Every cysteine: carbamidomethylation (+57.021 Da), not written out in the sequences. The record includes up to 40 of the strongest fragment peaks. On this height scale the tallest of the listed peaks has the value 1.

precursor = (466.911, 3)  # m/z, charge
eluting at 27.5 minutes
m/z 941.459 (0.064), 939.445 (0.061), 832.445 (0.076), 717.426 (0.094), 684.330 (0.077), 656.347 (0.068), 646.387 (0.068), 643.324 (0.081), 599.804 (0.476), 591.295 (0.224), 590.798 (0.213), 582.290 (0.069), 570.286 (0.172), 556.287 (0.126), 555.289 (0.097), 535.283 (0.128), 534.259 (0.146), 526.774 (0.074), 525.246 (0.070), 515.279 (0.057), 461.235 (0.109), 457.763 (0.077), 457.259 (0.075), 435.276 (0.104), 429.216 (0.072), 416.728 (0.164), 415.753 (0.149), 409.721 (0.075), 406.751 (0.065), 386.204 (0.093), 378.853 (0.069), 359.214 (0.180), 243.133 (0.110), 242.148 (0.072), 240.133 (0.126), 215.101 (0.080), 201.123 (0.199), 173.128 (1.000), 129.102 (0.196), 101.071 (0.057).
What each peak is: 555.289 -> y5; 684.330 -> y6 +E; 941.459 -> y8 +EK; 535.283 -> y9^2 +K; 599.804 -> y10^2 +E; 656.347 -> y11^2 +L; 201.123 -> b2 +SL; 570.286 -> b10^2; 242.148 -> y2-18; 243.133 -> y2-17; 526.774 -> y9-17^2; 590.798 -> y10-18^2; 591.295 -> y10-17^2; 173.128 -> a2; 461.235 -> precursor-17^3; 515.279 -> EKEK internal; 101.071 -> Q immonium
Call: SLEKEKEASHQL
Confidence in the match: 99%
Elemental formula: C59H99N17O22; Explained intensity: 58%; Cleavages seen: 7 of 11; Observed mass: 1397.711 Da

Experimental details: Taxonomy: Homo sapiens. Frag. method: HCD.